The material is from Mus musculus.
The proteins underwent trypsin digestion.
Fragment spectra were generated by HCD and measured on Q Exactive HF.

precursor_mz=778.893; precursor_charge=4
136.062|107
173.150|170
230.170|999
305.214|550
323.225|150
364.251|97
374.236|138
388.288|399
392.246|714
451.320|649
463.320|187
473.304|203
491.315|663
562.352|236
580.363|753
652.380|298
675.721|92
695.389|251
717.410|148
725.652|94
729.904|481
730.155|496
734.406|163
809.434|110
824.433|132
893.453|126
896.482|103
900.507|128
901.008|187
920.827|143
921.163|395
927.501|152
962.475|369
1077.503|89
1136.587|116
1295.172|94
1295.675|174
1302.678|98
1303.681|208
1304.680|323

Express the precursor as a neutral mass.
Taking the proton mass 1.00728 off the m/z and then multiplying by 4 gives 3111.543 Da.

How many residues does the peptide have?
15 residues long.

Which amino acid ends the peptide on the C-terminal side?
K, lysine.

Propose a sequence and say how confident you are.
[TMTpro]-SVPEK[TMTpro]K[TMTpro]EEDS[Phospho]S[Phospho]EDEK[TMTpro]
Reliability: 0.99

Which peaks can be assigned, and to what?
- 305.214: cleaved tag
- 364.251: a1
- 392.246: b1
- 451.320: y1
- 463.320: a2
- 473.304: b2-H2O
- 491.315: b2
- 562.352: y2-H2O
- 580.363: y2
- 652.380: b9+++
- 695.389: y3
- 717.410: b4
- 824.433: y4
- 893.453: y5-H3PO4

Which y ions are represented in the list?
y1, y2, y3 and y4.

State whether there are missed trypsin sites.
2, located after K5 and K6.

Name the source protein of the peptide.
Transcriptional regulator ATRX (Atrx, Q61687), residues 819 to 833.